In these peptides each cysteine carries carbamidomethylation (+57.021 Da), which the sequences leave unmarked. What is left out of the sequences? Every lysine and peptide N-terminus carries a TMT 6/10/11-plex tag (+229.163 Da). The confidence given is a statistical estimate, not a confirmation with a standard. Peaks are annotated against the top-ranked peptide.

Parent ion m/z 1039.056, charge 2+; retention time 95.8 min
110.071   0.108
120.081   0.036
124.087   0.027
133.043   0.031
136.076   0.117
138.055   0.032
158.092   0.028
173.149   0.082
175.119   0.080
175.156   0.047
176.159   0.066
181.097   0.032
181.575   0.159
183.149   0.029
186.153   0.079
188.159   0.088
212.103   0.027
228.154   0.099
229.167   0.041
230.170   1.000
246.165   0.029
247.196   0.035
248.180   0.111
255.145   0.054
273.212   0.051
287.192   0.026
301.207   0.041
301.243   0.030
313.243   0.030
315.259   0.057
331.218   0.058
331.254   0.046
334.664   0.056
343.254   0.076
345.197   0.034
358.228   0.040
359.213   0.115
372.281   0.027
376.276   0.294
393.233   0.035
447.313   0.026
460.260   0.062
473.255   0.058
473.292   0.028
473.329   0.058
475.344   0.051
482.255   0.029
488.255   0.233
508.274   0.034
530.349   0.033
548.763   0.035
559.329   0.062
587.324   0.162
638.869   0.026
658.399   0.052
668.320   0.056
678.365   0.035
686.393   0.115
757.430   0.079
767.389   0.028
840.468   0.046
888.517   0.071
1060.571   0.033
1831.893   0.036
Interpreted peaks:
| m/z | ion |
|---|---|
| 376.276 | y1 |
| 475.344 | y2 |
| 888.517 | y6 |
| 1060.571 | y8 |
| 359.213 | b1 |
| 488.255 | b2 |
| 587.324 | b3 |
| 686.393 | b4 |
| 757.430 | b5 |
| 840.468 | b6-CH4SO |
| 331.218 | a1 |
| 460.260 | a2 |
| 559.329 | a3 |
| 658.399 | a4 |
| 133.043 | immonium C(cam) |
| 230.170 | cleaved tag |
Rank 1: EEVVAM(ox)IGDGPCVVK
Match probability: 0.99
Other possibilities: none
Modified residues: oxidation on M6; Molecular formula: C84[13C]8H155N19[15N]2O28S2; Share of listed intensity explained: 50%; Cleavages seen: 9 of 14; Taxon: Mus musculus

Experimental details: The origin of the sample is Mus musculus. Conditions of this sample: strain: C57BL/6J background; material: hippocampus; time: postnatal day 20; extract: total proteome (phospho-enrichment flow-through), high-pH reversed-phase fraction; tmt mix: 5 control and 5 Ndr1/2 double knockout hippocampi; fraction: high-pH fraction 4. Digestion: trypsin. Which instrument and fragmentation? Orbitrap Eclipse and HCD.